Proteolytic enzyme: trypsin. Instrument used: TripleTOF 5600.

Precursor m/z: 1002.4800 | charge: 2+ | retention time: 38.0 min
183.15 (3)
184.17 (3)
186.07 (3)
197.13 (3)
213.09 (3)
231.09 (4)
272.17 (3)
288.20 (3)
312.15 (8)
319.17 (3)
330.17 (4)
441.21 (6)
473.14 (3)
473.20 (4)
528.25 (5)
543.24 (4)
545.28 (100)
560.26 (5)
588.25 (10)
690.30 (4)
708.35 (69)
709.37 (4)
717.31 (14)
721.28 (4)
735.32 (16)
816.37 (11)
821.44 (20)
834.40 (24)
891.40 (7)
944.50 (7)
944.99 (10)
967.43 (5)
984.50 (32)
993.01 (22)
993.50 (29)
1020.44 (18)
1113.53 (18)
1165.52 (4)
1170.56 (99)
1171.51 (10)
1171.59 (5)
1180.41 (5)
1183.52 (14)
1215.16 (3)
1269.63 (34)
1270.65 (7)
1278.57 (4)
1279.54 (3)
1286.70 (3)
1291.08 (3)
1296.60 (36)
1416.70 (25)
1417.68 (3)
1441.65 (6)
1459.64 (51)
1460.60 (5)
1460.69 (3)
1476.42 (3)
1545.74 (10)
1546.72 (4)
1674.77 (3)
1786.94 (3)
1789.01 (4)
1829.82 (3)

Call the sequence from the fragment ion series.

Precursor (2+) at m/z 1002.4800: neutral mass 2002.945 Da.

y series read C-terminus first; origin at water plus a proton (19.018):
y2 288.20: +269.18 = a gap, perhaps L/I + R
y4 545.28: +257.08 = a gap, perhaps C(+57.02) + P
y5 708.35: +163.07 = Y
y6 821.44: +113.09 = L/I
y7 984.50: +163.06 = Y
y8 1113.53: +129.03 = E
y9 1170.56: +57.03 = G
y10 1269.63: +99.07 = V
y11 1416.70: +147.07 = F
y12 1545.74: +129.04 = E
y13 1674.77: +129.03 = E
The last y ion falls 329.18 short of MH+, which corresponds to an unresolved gap

b series, read from the N-terminus, starting from a proton (1.007):
b 330.17: +329.16 = an unresolved gap
b 588.25: +258.08 = possibly E + E
b 735.32: +147.07 = F
b 834.40: +99.08 = V
b 891.40: +57.00 = G
b 1020.44: +129.04 = E
b 1183.52: +163.08 = Y
b 1296.60: +113.08 = L/I
b 1829.82: +533.22 = an unresolved gap
Difference between MH+ less water and the last b ion: 156.12 = R

Joining the ladders at b 1829.82 and y 288.20: 113.06 = L/I

The steps fix {329.16}EEFVGEYLY{257.08}LR, where a mass stands for residues that they leave open. L = Leu or Ile.

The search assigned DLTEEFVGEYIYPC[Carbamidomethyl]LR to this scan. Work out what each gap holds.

- DLT: calculated 329.159, observed 329.16
- PC[Carbamidomethyl]: calculated 257.083, observed 257.08
Peptide mass: 2002.935 Da (calculated).

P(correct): 90%
Peaks accounted for: 288.20 -> y2, 545.28 -> y4, 708.35 -> y5, 821.44 -> y6, 984.50 -> y7, 1113.53 -> y8, 1170.56 -> y9, 1269.63 -> y10, 1416.70 -> y11, 1545.74 -> y12, 1674.77 -> y13, 330.17 -> b3, 588.25 -> b5, 735.32 -> b6, 834.40 -> b7, 891.40 -> b8, 1020.44 -> b9, 1183.52 -> b10, 1296.60 -> b11, 1459.64 -> b12, 1829.82 -> b15, 528.25 -> y4-17, 312.15 -> b3-18, 717.31 -> b6-18, 816.37 -> b7-18, 1165.52 -> b10-18, 1278.57 -> b11-18, 1441.65 -> b12-18, 560.26 -> a5